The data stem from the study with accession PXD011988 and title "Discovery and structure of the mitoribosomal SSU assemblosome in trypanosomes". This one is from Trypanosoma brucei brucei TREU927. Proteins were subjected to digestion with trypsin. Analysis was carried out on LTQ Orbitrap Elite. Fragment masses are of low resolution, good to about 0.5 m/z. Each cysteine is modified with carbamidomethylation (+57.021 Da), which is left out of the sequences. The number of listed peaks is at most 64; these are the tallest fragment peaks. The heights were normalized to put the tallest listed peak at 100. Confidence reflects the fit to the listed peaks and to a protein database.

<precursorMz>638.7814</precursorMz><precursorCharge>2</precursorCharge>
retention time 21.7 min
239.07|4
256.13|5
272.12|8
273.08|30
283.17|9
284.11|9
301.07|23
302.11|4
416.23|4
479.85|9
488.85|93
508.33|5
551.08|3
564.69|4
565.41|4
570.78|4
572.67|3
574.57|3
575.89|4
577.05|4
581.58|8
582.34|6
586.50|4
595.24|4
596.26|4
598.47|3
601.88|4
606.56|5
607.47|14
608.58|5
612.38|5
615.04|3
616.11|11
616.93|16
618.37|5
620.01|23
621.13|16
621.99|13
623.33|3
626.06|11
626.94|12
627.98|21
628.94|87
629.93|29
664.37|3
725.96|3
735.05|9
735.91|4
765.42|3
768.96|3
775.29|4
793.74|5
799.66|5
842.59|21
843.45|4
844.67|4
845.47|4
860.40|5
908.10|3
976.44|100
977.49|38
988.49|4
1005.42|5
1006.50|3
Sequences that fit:
* NWPNTGM[+15.9949]GMPR: 0.80
* NWPNTGMGM[+15.9949]PR: 0.20
The doubt is over which residue is modified.
Protein's organism: Trypanosoma brucei
Peak annotations (first sequence): y2 272.12 | a2 273.08 | b2-H2O 283.17 | b2 301.07 | y9-H2O^2+ 479.85 | y9^2+ 488.85 | b5-H2O 595.24 | b5-NH3 596.26 | y5 607.47 | y5 isotope 608.58 | y6 664.37 | y7 765.42 | y9 976.44 | y9 isotope 977.49 | b9-NH3 988.49 | b9 1005.42 | b9 isotope 1006.50